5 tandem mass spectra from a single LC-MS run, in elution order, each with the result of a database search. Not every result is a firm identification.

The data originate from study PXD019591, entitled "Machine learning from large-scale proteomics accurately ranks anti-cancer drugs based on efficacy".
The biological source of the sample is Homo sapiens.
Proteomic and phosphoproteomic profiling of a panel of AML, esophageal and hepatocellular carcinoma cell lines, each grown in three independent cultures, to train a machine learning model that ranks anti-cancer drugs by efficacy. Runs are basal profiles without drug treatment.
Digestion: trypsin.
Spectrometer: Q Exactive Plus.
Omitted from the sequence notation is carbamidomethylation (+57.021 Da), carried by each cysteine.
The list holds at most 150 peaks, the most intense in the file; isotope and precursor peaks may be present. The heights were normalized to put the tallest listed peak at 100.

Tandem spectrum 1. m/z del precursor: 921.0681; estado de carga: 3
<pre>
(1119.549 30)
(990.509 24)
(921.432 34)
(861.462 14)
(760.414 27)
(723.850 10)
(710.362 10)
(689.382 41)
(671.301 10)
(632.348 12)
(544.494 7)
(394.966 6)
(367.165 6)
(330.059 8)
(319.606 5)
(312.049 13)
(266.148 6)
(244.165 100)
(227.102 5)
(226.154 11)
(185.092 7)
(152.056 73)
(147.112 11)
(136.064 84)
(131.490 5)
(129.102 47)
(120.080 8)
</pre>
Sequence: KSFSKEELMS[Phospho]S[Phospho]DLEETAGSTSIPK, 20%; or KSFS[Phospho]KEELMSS[Phospho]DLEETAGSTSIPK, 15%; or KSFS[Phospho]KEELMS[Phospho]SDLEETAGSTSIPK, 15%; or KS[Phospho]FSKEELMSS[Phospho]DLEETAGSTSIPK, 15%
Same sequence; the site is what is uncertain.
Labelled peaks under the best match: 120.080: immonium F | 129.102: y1-H2O | 147.112: y1 | 226.154: y2-H2O | 244.165: y2 | 689.382: y7 | 760.414: y8 | 861.462: y9 | 990.509: y10 | 1119.549: y11

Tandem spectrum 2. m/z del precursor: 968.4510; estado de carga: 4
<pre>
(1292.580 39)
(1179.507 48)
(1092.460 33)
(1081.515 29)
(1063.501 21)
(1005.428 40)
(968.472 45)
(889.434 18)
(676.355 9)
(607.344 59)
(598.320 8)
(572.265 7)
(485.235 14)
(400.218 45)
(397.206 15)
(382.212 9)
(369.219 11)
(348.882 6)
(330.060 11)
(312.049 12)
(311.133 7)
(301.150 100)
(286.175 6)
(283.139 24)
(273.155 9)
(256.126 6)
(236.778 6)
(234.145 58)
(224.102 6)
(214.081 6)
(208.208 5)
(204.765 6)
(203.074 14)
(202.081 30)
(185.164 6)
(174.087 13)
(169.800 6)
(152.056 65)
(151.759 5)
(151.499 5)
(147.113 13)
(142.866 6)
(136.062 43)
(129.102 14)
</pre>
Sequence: NSVVISNPHATMTQQGNLDSPSGSGVLSSGSSS[Phospho]PLYSK, 75%; or NSVVISNPHATMTQQGNLDSPSGSGVLSSGSS[Phospho]SPLYSK, 10%; or NSVVISNPHATMTQQGNLDSPSGSGVLSSGS[Phospho]SSPLYSK, 5%
Same sequence; the site is what is uncertain.
Labelled peaks under the best match: 129.102: y1-H2O | 147.113: y1 | 174.087: a2 | 202.081: b2 | 234.145: y2 | 273.155: a3 | 283.139: b3-H2O | 286.175: int SVV | 301.150: b3 | 382.212: b4-H2O | 397.206: y3 | 400.218: b4 | 485.235: int PSGSGV | 607.344: y5 | 1005.428: y9 | 1081.515: y11-H3PO4 | 1092.460: y10 | 1292.580: y12

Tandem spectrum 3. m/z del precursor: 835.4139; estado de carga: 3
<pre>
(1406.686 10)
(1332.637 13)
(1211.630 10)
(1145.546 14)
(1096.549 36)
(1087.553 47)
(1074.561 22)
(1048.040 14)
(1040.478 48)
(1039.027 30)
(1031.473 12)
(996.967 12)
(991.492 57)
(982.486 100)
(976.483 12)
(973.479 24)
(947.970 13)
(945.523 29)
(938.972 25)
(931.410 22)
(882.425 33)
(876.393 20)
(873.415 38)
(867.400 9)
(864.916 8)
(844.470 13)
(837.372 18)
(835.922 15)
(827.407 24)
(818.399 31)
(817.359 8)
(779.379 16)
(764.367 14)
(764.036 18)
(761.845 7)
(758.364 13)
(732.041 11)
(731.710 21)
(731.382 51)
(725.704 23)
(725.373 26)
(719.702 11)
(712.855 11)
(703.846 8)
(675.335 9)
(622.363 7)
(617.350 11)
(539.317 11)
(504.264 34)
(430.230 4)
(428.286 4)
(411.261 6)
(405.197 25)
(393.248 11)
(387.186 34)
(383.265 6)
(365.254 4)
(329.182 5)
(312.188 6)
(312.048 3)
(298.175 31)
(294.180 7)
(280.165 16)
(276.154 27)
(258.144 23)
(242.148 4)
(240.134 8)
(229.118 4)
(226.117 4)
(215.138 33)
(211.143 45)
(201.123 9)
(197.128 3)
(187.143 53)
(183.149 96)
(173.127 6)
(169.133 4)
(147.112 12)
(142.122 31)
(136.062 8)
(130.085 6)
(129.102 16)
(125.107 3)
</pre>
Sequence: ITPLSLQTQGS[Phospho]SHETLNIVEEK, 60%; or ITPLSLQTQGSS[Phospho]HETLNIVEEK, 40%
Same sequence; the site is what is uncertain.
Labelled peaks under the best match: 129.102: y1-H2O | 130.085: y1-NH3 | 147.112: y1 | 173.127: int LS-CO | 183.149: int PL-CO | 187.143: a2 | 197.128: b2-H2O | 201.123: int LS | 211.143: int PL | 215.138: b2 | 229.118: int VE | 242.148: int LQ | 258.144: y2-H2O | 276.154: y2 | 280.165: int PLS-H2O | 294.180: b3-H2O | 298.175: int PLS | 312.188: b3 | 329.182: int SLQ | 387.186: y3-H2O | 405.197: y3 | 411.261: int PLSL | 430.230: int SLQT | 504.264: y4 | 539.317: int PLSLQ | 617.350: y5 | 712.855: y13-H3PO4²⁺ | 731.382: y6 | 761.845: y13²⁺ | 764.036: y20³⁺ | 764.367: y20³⁺ M+1 | 817.359: y14-NH3²⁺ | 827.407: y15-H3PO4²⁺ | 844.470: y7 | 876.393: y15²⁺ | 931.410: y16-H2O²⁺ | 945.523: y8 | 947.970: y17-H3PO4²⁺ | 991.492: y18-H3PO4²⁺ | 996.967: y17²⁺ | 1031.473: y18-H2O²⁺ | 1040.478: y18²⁺ | 1048.040: y19-H3PO4²⁺ | 1074.561: y9 | 1096.549: y20-H3PO4²⁺ | 1145.546: y20²⁺ | 1211.630: y10

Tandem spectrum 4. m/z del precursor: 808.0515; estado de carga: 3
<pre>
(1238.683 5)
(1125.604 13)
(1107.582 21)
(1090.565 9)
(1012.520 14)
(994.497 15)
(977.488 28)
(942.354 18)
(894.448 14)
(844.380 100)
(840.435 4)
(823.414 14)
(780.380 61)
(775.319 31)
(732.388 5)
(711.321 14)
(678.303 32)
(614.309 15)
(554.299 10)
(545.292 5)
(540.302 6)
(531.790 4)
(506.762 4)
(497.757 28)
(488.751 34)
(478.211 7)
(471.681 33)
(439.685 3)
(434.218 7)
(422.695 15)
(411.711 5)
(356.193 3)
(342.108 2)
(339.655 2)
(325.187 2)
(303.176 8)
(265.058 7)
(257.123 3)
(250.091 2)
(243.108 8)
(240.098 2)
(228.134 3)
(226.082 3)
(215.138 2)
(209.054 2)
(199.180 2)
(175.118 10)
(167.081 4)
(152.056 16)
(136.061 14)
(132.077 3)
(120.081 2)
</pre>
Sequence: QGAIYHGLATLLNQPS[Phospho]PM[Oxidation]MQR, 95%; or QGAIYHGLATLLNQPS[Phospho]PMM[Oxidation]QR, 5%
Same sequence; the site is what is uncertain.
Chemical formula: C101H165N30O33PS2 | Calculated mass: 2421.1334 Da
Labelled peaks under the best match: 175.118: y1 | 215.138: int TL | 228.134: int LN | 240.098: b3-NH3 | 243.108: int NQ | 257.123: b3 | 265.058: int PS[Phospho] | 303.176: y2 | 339.655: y5²⁺ | 356.193: int LNQ | 411.711: b8-H2O²⁺ | 422.695: y7-H3PO4²⁺ | 434.218: y3 | 439.685: y7-CH4SO²⁺ | 471.681: y7²⁺ | 497.757: b10-H2O²⁺ | 506.762: b10²⁺ | 554.299: b11-H2O²⁺ | 614.309: y5-CH4SO | 678.303: y5 | 732.388: b14-NH3²⁺ | 823.414: b8-NH3 | 840.435: b8 | 844.380: y7-H3PO4 | 894.448: b9-NH3 | 942.354: y7 | 994.497: b10-H2O | 1012.520: b10 | 1107.582: b11-H2O | 1125.604: b11 | 1238.683: b12

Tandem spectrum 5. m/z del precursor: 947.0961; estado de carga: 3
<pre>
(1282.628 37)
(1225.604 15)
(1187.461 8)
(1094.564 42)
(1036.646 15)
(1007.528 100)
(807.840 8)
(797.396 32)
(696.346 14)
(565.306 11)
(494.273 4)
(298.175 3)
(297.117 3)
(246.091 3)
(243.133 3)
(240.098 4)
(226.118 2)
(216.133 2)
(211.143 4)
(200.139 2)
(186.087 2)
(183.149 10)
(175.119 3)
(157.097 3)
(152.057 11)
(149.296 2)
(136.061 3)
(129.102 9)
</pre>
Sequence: SKTS[Phospho]TEDLMNLEQGMSPITMATFAR, 40%; or SKT[Phospho]STEDLMNLEQGMSPITMATFAR, 25%; or SKTST[Phospho]EDLMNLEQGMSPITMATFAR, 20%; or S[Phospho]KTSTEDLMNLEQGMSPITMATFAR, 5%
Same sequence; the site is what is uncertain.
Labelled peaks under the best match: 175.119: y1 | 183.149: int PI-CO | 186.087: int QG | 211.143: int PI | 216.133: b2 | 243.133: int LE | 246.091: int MN | 298.175: int SPI | 494.273: y4 | 565.306: y5 | 696.346: y6 | 797.396: y7 | 807.840: b14²⁺ | 1007.528: y9 | 1094.564: y10 | 1187.461: b10 | 1225.604: y11 | 1282.628: y12